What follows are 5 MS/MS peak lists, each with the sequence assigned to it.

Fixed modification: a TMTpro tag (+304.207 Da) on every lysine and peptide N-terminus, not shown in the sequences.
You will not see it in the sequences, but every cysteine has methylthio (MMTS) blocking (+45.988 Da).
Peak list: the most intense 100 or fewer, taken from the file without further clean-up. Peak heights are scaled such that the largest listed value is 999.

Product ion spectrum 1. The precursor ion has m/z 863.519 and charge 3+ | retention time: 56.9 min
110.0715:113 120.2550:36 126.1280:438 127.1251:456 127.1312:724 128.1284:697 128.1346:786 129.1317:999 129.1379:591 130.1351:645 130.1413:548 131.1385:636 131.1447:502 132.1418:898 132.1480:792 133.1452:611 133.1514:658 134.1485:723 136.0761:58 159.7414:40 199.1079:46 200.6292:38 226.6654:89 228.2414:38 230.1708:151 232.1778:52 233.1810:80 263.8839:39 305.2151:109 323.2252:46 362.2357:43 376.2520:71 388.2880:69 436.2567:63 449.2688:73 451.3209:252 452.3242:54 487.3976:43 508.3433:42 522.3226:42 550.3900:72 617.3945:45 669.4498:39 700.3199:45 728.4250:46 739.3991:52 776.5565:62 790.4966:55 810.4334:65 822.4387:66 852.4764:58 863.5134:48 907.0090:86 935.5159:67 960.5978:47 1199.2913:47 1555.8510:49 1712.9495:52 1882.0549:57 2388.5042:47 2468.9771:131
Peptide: GSTPYGGVKLEDLIVK
Estimated confidence: 90%
Chemical formula: C100[13C]21H201N21[15N]6O33
Intensity explained: 86%
Measured neutral mass: 2587.535 Da
Stretches of unproven order: T3-Y5, G6-K9, L10-D12
What each peak is: 126.1280 [reporter ion], 127.1251 [reporter ion], 127.1312 [reporter ion], 128.1284 [reporter ion], 128.1346 [reporter ion], 129.1317 [reporter ion], 129.1379 [reporter ion], 130.1351 [reporter ion], 130.1413 [reporter ion], 131.1385 [reporter ion], 131.1447 [reporter ion], 132.1418 [reporter ion], 132.1480 [reporter ion], 133.1452 [reporter ion], 133.1514 [reporter ion], 134.1485 [reporter ion], 136.0761 [imm. Y], 305.2151 [tag ion], 362.2357 [b1], 449.2688 [b2], 451.3209 [y1], 452.3242 [y1 13C], 522.3226 [a3], 550.3900 [y2], 728.4250 [b9(2+)], 776.5565 [y4], 810.4334 [b5], 907.0090 [b12(2+)]

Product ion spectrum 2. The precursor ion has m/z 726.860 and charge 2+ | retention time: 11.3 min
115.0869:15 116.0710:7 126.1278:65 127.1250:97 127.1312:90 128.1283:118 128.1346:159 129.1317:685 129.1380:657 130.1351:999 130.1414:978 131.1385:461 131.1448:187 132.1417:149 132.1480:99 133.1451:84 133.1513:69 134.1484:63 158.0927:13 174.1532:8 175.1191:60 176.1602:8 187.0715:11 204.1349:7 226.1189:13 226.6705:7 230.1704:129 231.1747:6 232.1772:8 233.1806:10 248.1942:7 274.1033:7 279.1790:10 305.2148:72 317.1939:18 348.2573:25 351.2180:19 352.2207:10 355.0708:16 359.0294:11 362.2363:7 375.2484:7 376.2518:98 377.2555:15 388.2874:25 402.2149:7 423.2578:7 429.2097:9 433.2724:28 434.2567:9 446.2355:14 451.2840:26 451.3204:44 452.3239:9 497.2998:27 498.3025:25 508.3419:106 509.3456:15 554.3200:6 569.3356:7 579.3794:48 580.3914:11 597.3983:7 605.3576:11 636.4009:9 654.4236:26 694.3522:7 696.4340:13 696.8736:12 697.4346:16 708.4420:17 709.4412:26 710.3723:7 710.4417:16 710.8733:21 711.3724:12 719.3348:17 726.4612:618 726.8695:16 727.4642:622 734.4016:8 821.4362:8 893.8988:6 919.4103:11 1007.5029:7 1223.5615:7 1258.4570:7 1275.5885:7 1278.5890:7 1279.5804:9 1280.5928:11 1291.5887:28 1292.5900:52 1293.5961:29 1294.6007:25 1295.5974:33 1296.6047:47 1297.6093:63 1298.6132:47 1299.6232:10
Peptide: GTAAESGEEAAR
Estimated confidence: 90%
Chemical formula: C52[13C]7H98N16[15N]2O24
Intensity explained: 66%
Measured neutral mass: 1451.705 Da
Stretches of unproven order: T2-A3, G7-E8
What each peak is: 126.1278 [reporter ion], 127.1250 [reporter ion], 127.1312 [reporter ion], 128.1283 [reporter ion], 128.1346 [reporter ion], 129.1317 [reporter ion], 129.1380 [reporter ion], 130.1351 [reporter ion], 130.1414 [reporter ion], 131.1385 [reporter ion], 131.1448 [reporter ion], 132.1417 [reporter ion], 132.1480 [reporter ion], 133.1451 [reporter ion], 133.1513 [reporter ion], 134.1484 [reporter ion], 158.0927 [y1-17], 175.1191 [y1], 305.2148 [tag ion], 317.1939 [y3], 362.2363 [b1], 429.2097 [y4-17], 446.2355 [y4], 605.3576 [b4], 719.3348 [y7], 726.8695 [prec(2+)], 734.4016 [b5], 821.4362 [b6], 919.4103 [y9], 1007.5029 [b8]

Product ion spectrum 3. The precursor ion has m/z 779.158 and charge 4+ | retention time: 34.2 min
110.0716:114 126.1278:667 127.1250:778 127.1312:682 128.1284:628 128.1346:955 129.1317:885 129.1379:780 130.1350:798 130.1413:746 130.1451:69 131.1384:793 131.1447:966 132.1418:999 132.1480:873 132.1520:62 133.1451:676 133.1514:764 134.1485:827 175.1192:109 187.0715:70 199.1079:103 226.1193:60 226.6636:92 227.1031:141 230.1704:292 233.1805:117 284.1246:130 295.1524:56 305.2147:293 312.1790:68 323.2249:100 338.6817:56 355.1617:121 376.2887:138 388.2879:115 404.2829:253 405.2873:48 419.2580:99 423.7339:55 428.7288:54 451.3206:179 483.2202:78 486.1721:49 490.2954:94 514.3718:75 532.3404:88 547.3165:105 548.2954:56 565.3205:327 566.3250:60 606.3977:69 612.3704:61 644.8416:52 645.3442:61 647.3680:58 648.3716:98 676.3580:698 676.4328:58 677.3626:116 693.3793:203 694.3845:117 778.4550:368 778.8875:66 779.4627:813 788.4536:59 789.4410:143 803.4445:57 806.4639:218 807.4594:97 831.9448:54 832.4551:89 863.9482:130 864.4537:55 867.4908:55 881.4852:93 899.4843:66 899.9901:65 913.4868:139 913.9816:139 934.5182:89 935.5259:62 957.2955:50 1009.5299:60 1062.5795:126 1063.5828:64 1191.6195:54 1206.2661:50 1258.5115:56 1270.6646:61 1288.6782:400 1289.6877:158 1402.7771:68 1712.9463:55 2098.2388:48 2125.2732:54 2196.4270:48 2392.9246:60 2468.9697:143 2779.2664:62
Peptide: NAGEIGEM[+15.9949]KDGVPEGAQLQGPVHR
Estimated confidence: 99%
Chemical formula: C120[13C]14H219N35[15N]4O43S
Intensity explained: 79%
Measured neutral mass: 3112.603 Da
Stretches of unproven order: G6-G11, G15-A16, G20-V22
What each peak is: 110.0716 [imm. H], 126.1278 [reporter ion], 127.1250 [reporter ion], 127.1312 [reporter ion], 128.1284 [reporter ion], 128.1346 [reporter ion], 129.1317 [reporter ion], 129.1379 [reporter ion], 130.1350 [reporter ion], 130.1413 [reporter ion], 130.1451 [reporter ion], 131.1384 [reporter ion], 131.1447 [reporter ion], 132.1418 [reporter ion], 132.1480 [reporter ion], 132.1520 [reporter ion], 133.1451 [reporter ion], 133.1514 [reporter ion], 134.1485 [reporter ion], 175.1192 [y1], 187.0715 [GE internal], 199.1079 [PE-28 internal], 227.1031 [PE internal], 284.1246 [PEG internal], 295.1524 [y2-17], 305.2147 [tag ion], 312.1790 [y2], 338.6817 [y6-17(2+)], 355.1617 [PEGA internal], 419.2580 [b1], 483.2202 [PEGAQ internal], 490.2954 [b2], 547.3165 [b3], 548.2954 [y5-17], 565.3205 [y5], 566.3250 [y5 13C], 644.8416 [y12(2+)], 645.3442 [y12(2+) 13C], 676.3580 [b4], 677.3626 [b4 13C], 693.3793 [y6], 694.3845 [y6 13C], 789.4410 [b5], 806.4639 [y7], 863.9482 [b11(2+)], 864.4537 [b11(2+) 13C], 913.4868 [b12(2+)], 913.9816 [b12(2+) 13C], 934.5182 [y8], 935.5259 [y8 13C], 1062.5795 [y10], 1063.5828 [y10 13C], 1191.6195 [y11], 1270.6646 [y12-18], 1288.6782 [y12], 1289.6877 [y12 13C]

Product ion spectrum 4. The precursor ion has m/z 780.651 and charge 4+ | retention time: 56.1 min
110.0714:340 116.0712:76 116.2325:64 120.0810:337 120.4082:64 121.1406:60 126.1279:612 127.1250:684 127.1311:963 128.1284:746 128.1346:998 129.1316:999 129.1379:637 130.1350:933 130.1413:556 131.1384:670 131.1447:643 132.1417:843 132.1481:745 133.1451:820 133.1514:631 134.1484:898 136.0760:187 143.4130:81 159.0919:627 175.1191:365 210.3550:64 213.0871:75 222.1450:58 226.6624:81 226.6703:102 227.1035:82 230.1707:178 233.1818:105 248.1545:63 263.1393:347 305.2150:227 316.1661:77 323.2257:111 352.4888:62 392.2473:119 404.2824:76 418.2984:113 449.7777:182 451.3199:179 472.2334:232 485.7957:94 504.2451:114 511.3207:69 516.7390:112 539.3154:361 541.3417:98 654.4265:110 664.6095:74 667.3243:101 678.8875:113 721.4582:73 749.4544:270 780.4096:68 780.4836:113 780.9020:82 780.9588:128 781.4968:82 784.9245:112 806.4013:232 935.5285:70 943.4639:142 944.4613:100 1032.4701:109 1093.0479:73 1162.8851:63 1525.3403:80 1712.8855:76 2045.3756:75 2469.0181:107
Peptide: SFPLWYEEALKDEEERAQDR
Estimated confidence: 90%
Chemical formula: C127[13C]14H213N31[15N]4O44
Intensity explained: 75%
Measured neutral mass: 3118.575 Da
Stretches of unproven order: P3-L4, Y6-D12, E13-D19
What each peak is: 120.0810 [imm. F], 126.1279 [reporter ion], 127.1250 [reporter ion], 127.1311 [reporter ion], 128.1284 [reporter ion], 128.1346 [reporter ion], 129.1316 [reporter ion], 129.1379 [reporter ion], 130.1350 [reporter ion], 130.1413 [reporter ion], 131.1384 [reporter ion], 131.1447 [reporter ion], 132.1417 [reporter ion], 132.1481 [reporter ion], 133.1451 [reporter ion], 133.1514 [reporter ion], 134.1484 [reporter ion], 136.0760 [imm. Y], 159.0919 [imm. W], 175.1191 [y1], 305.2150 [tag ion], 392.2473 [b1], 511.3207 [a2], 516.7390 [y8(2+)], 539.3154 [b2], 721.4582 [a4], 749.4544 [b4], 935.5285 [b5], 1032.4701 [y8], 1093.0479 [y15(2+)]

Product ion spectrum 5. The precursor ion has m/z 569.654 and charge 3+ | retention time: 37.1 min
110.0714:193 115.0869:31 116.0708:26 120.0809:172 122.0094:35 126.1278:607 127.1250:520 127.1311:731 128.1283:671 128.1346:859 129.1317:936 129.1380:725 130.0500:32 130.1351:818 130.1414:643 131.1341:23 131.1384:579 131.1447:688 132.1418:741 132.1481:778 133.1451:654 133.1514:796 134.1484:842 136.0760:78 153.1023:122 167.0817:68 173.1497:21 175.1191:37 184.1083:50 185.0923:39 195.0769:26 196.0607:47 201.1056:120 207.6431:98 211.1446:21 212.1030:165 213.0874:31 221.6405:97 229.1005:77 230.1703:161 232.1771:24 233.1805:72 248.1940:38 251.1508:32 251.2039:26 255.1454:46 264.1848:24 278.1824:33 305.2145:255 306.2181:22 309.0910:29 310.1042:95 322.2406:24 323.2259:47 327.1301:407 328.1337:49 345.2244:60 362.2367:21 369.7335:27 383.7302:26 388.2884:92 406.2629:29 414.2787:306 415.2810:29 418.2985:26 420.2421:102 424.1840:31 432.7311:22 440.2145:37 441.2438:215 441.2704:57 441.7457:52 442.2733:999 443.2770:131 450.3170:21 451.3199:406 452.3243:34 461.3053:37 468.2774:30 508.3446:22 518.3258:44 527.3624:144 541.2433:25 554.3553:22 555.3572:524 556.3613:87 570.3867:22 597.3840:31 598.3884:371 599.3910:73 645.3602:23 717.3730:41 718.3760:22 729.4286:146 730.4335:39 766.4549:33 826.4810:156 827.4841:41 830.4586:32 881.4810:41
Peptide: HLPNDPMFK
Estimated confidence: 99%
Chemical formula: C66[13C]14H125N15[15N]4O19S
Intensity explained: 90%
Measured neutral mass: 1705.940 Da
Stretches of unproven order: P3-N4
What each peak is: 110.0714 [imm. H], 120.0809 [imm. F], 126.1278 [reporter ion], 127.1250 [reporter ion], 127.1311 [reporter ion], 128.1283 [reporter ion], 128.1346 [reporter ion], 129.1317 [reporter ion], 129.1380 [reporter ion], 130.1351 [reporter ion], 130.1414 [reporter ion], 131.1341 [reporter ion], 131.1384 [reporter ion], 131.1447 [reporter ion], 132.1418 [reporter ion], 132.1481 [reporter ion], 133.1451 [reporter ion], 133.1514 [reporter ion], 134.1484 [reporter ion], 184.1083 [PN-28 internal], 185.0923 [DP-28 internal], 201.1056 [PM-28 internal], 211.1446 [LP internal], 212.1030 [PN internal], 213.0874 [DP internal], 221.6405 [b1(2+)], 229.1005 [PM internal], 278.1824 [b2(2+)], 305.2145 [tag ion], 306.2181 [tag ion 13C], 327.1301 [PND internal], 328.1337 [PND internal 13C], 383.7302 [b4(2+)], 414.2787 [a1], 415.2810 [a1 13C], 424.1840 [PNDP internal], 432.7311 [b5-17(2+)], 440.2145 [LPND internal], 441.2438 [b5(2+)], 441.7457 [b5(2+) 13C], 442.2733 [b1], 443.2770 [b1 13C], 451.3199 [y1], 452.3243 [y1 13C], 527.3624 [a2], 555.3572 [b2], 556.3613 [b2 13C], 598.3884 [y2], 599.3910 [y2 13C], 729.4286 [y3], 730.4335 [y3 13C], 766.4549 [b4], 826.4810 [y4], 827.4841 [y4 13C], 881.4810 [b5]

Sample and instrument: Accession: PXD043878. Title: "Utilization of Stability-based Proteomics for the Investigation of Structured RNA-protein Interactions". Material from Homo sapiens was analysed. Experimental condition: strain: LNCaP; material: nuclear lysate. Enzyme: trypsin. Spectra were recorded on Orbitrap Exploris 480 using HCD fragmentation.